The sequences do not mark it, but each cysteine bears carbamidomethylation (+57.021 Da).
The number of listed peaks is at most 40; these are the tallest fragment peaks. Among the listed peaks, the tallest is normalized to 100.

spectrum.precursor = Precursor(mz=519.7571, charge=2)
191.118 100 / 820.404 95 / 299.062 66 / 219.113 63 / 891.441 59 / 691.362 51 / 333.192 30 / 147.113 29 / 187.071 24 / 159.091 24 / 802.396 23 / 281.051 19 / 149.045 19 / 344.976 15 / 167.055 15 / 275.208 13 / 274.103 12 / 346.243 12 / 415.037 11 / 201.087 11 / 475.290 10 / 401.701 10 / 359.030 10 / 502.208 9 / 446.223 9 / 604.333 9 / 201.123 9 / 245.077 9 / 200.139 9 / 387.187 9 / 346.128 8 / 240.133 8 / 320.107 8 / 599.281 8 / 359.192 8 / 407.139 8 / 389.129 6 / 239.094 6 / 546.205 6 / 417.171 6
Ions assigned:
147.113  y1
191.118  a2
200.139  int AK
201.087  int AE
219.113  b2
275.208  y2
346.243  y3
401.701  y7-H2O^2
446.223  y8^2
475.290  y4
604.333  y5
691.362  y6
802.396  y7-H2O
820.404  y7
891.441  y8
Best hit: FAESEEAKK
Confidence in the match: 99%
Runners-up: n/a
Modified residues: none | Mass error: -3.2 ppm | Intensity explained: 59% | Backbone bonds with an ion: 8 of 8 | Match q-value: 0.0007 | Specificity: one end was not made by the enzyme

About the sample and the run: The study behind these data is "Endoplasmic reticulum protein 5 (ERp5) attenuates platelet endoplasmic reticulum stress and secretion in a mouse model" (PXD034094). Organism: Mus musculus. The digest was prepared with trypsin. The measurements used Q Exactive HF as the mass spectrometer and HCD for fragmentation.